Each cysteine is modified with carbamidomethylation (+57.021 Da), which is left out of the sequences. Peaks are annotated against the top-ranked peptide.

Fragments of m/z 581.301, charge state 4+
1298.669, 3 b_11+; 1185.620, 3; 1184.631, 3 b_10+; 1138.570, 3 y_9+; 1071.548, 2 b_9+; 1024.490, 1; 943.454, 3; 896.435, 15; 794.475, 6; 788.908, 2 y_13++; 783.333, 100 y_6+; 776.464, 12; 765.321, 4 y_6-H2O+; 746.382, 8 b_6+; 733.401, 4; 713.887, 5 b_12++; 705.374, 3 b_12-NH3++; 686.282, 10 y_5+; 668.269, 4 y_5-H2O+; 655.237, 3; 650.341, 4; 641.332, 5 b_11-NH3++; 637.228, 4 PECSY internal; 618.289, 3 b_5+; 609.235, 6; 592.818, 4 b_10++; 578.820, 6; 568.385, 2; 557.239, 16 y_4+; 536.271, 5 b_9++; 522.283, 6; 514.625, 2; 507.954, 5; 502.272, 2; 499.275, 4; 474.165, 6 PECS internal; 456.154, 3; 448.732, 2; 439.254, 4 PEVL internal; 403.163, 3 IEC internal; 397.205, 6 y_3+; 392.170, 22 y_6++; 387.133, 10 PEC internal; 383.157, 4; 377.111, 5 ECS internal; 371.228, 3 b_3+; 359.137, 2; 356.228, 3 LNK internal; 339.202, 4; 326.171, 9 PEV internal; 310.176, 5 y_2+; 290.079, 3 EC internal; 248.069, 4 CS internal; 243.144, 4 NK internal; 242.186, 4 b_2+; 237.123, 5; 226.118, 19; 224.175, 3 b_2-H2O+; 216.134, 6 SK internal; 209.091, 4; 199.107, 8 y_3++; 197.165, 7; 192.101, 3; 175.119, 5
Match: KIECSKPEVLNKLPECSYK, 0.99
Molecular formula: C101H168N26O32S2 | Calculated monoisotopic mass: 2321.1759 Da | Share of listed intensity explained: 67% | Protein match: EGF-like domain-containing protein (LOC106606371, A0A1S3S0Q1) | Position in protein: 370-388 | Residues whose order the peaks leave open: K1-I2, C4-S5, P7-V9, Y18-K19

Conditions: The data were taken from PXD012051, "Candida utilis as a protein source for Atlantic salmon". Taxonomy: Salmo salar. Cleavage enzyme: trypsin. MS instrument: Q Exactive.